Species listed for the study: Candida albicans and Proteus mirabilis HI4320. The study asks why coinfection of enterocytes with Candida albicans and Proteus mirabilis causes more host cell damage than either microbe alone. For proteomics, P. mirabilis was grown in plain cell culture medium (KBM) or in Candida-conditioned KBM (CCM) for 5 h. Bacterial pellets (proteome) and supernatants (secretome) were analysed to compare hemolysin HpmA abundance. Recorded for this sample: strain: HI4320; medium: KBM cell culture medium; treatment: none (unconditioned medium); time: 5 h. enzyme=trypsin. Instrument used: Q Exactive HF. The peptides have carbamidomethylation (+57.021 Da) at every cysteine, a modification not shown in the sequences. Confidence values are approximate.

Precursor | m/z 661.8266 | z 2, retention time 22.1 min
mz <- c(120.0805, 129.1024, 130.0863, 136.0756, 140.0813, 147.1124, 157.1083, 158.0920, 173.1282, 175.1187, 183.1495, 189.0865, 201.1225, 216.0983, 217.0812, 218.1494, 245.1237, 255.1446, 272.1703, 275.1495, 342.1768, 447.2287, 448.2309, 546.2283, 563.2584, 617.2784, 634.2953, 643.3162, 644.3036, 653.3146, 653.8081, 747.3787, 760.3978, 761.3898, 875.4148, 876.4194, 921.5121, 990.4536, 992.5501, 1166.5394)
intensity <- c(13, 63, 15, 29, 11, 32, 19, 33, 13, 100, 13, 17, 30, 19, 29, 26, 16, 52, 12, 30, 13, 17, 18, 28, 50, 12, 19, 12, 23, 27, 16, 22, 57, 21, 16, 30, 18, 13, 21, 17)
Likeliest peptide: RYQDALENASR
Chance of being right: 99%
Not ruled out: n/a
Molecular formula: C54H87N19O20 | Mass error: +0.9 ppm | Backbone bonds with an ion: 8 of 10 | Protein match: Aerobic respiration control sensor protein (arcB, B4EXM8) | Location: 271-281 | Order not fixed by the main ion series: Y2-Q3, A9-S10
Fragment assignments: 175.12 is y1, 447.23 is y4, 760.40 is y7, 875.41 is y8, 1166.54 is y10, 448.23 is b3, 563.26 is b4, 634.30 is b5, 747.38 is b6, 876.42 is b7, 990.45 is b8, 157.11 is y1-H2O, 158.09 is y1-NH3, 245.12 is y2-NH3, 546.23 is b4-NH3, 617.28 is b5-NH3, 653.31 is prec-NH3++, 136.08 is imm(Y)